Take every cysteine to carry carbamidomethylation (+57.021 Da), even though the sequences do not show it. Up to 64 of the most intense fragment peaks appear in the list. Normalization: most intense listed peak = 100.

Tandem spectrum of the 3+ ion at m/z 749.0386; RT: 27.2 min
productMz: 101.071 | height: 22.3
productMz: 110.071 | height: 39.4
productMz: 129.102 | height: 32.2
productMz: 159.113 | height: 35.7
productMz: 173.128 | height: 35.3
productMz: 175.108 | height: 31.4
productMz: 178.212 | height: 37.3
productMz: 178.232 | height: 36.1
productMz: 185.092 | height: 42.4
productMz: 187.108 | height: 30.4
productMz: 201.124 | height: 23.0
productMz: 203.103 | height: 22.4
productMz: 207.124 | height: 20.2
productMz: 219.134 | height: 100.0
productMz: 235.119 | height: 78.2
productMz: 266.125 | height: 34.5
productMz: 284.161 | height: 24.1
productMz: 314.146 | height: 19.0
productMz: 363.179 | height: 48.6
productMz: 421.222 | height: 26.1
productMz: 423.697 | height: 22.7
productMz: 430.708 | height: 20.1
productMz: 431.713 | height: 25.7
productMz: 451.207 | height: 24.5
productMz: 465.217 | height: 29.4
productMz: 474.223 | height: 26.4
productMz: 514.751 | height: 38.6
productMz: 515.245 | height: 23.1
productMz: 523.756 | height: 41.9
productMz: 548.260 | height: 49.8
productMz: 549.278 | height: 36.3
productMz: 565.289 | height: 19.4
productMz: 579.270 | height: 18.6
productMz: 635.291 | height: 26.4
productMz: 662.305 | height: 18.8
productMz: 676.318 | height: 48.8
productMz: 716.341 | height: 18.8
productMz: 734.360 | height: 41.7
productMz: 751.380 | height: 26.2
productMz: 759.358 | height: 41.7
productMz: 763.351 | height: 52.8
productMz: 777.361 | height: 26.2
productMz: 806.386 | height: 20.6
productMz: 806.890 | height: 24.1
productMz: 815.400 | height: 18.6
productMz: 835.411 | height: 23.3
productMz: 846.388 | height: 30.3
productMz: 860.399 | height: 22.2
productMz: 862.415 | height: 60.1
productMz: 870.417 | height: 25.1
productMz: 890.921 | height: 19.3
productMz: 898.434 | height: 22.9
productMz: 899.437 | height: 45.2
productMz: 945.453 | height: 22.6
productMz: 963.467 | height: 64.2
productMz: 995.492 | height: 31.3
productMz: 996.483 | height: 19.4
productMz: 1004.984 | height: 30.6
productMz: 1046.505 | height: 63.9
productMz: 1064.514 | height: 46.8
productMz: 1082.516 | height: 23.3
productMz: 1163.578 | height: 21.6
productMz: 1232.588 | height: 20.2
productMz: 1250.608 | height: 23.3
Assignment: VSPHQGQQTTVSPHQGQQTTV
Reliability: firm
Mods: none | Calculated monoisotopic mass: 2244.0883 Da | Precursor mass error: +2.5 ppm | Bond coverage: 15 of 20 | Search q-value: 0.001 | Precursor neutral mass: 2244.094 Da
Ions assigned:
y(2): 219.13
y(8): 898.43
y(9): 995.49
y(10): 1082.52
b(2): 187.11
b(3): 284.16
b(4): 421.22
b(5): 549.28
b(7): 734.36
b(8): 862.42
b(8)^2: 431.71
b(9): 963.47
b(10): 1064.51
b(11): 1163.58
b(12): 1250.61
b(15)^2: 806.89
b(16)^2: 835.41
b(17)^2: 899.44
y(2)-H2O: 201.12
b(7)-H2O: 716.34
b(9)-H2O: 945.45
b(10)-H2O: 1046.51
b(10)-H2O^2: 523.76
b(12)-H2O: 1232.59
b(17)-NH3^2: 890.92
b(19)-H2O^2: 1004.98
a(2): 159.11
internal-TT-CO: 175.11
internal-SP: 185.09
internal-TT: 203.10
internal-PH-CO: 207.12
internal-PH: 235.12
internal-HQ: 266.13
internal-QGQ: 314.15
internal-PHQ: 363.18
internal-HQGQ: 451.21
internal-PHQGQ: 548.26
internal-PHQGQQ: 676.32
imm(Q): 101.07
imm(H): 110.07

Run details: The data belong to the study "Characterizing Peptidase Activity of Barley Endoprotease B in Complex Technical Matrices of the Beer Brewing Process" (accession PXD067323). Species listed for the study: Hordeum vulgare subsp. vulgare and Komagataella phaffii. The study characterises the cleavage specificity of recombinant barley endoprotease B, secreted by Komagataella phaffii, in four brewing matrices (raw barley, malt, wort and beer). Matrix extracts were incubated in triplicate with the enzyme or with water as a reference. Released peptides were analysed by peptidomics to derive cleavage motifs and gluten peptide hydrolysis. The peptides were not produced by a protease digestion step. Instrument: Orbitrap Fusion Lumos (fragmentation by HCD).